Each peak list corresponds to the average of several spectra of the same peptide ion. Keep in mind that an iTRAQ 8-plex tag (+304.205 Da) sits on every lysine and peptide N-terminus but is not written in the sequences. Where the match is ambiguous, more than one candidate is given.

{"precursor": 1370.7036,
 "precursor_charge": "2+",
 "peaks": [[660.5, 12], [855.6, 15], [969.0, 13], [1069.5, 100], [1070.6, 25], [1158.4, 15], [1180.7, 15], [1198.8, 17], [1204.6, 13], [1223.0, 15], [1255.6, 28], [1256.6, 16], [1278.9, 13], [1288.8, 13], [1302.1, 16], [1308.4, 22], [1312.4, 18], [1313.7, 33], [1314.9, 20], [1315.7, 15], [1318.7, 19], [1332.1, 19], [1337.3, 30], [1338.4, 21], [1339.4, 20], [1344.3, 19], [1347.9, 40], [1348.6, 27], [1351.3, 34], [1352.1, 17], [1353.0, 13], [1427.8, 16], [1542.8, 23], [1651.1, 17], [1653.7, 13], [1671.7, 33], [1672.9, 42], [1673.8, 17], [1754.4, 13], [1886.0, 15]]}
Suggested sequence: ILEYMDWGDDETLGTFVK (confidence 99%)
Modifications: only the fixed ones
Molecular formula: C111[13C]14H190N26[15N]2O38S
Monoisotopic mass: 2739.3927 Da
Intensity explained: 40%
Order not fixed by the main ion series: I1-E3, Y4-W7, E11-L13, G14-K18
Peak annotations:
m/z 660.5: b3
m/z 855.6: y5
m/z 1069.5: b6 or y7
m/z 1180.7: y8-H2O
m/z 1198.8: y8
m/z 1255.6: b7
m/z 1256.6: b7 M+1
m/z 1312.4: b8
m/z 1313.7: y9
m/z 1427.8: b9
m/z 1542.8: b10
m/z 1653.7: b11-H2O or y12-H2O
m/z 1671.7: y12 or b11
m/z 1886.0: b13

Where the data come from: Source species: Arabidopsis thaliana. The spectra were recorded with CID fragmentation. Low-resolution MS/MS; allow 0.5 m/z on fragment masses.